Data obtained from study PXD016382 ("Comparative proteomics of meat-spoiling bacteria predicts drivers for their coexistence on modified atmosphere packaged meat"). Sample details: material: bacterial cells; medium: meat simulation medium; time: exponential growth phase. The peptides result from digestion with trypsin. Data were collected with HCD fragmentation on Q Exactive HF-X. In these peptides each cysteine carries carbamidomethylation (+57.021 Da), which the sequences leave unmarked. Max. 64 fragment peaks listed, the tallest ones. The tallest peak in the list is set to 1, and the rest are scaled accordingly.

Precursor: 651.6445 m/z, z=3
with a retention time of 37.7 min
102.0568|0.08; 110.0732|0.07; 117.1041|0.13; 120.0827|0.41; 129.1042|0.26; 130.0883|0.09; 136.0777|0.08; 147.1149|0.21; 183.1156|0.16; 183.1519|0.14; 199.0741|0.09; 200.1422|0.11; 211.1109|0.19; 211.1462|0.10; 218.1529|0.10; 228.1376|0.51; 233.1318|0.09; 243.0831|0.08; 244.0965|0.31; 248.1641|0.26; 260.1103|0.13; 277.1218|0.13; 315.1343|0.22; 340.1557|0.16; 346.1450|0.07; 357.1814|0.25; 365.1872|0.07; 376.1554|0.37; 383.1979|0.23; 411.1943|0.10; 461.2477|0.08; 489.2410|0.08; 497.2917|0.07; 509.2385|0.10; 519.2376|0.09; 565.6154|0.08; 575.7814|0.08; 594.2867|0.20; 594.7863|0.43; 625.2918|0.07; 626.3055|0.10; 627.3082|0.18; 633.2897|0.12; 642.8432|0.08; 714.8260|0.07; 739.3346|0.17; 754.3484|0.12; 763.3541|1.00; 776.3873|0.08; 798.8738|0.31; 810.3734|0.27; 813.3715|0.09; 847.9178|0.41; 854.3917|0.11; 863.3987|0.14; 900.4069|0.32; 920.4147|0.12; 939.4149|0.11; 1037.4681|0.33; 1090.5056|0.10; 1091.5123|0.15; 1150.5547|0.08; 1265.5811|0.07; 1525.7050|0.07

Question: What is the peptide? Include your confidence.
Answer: INEAPYDIHSADYSETK (99%)

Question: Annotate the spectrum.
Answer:
147.1149	y1
248.1641	y2
627.3082	y5
813.3715	y7
900.4069	y8
1037.4681	y9
519.2376	y9++
1150.5547	y10
575.7814	y10++
1265.5811	y11
633.2897	y11++
714.8260	y12++
1525.7050	y13
763.3541	y13++
798.8738	y14++
863.3987	y15++
920.4147	y16++
228.1376	b2
357.1814	b3
129.1042	y1-H2O
130.0883	y1-NH3
754.3484	y13-H2O++
854.3917	y15-H2O++
211.1109	b2-NH3
340.1557	b3-NH3
411.1943	b4-NH3
200.1422	a2
244.0965	int NE
315.1343	int NEA
376.1554	int PYD
489.2410	int PYDI
626.3055	int PYDIH
102.0568	imm E
110.0732	imm H
136.0777	imm Y
Likely co-fragmented peptide: ESFEANEDFSK [z=2] - y5 625.2918, y6 739.3346, y7 810.3734, y8 939.4149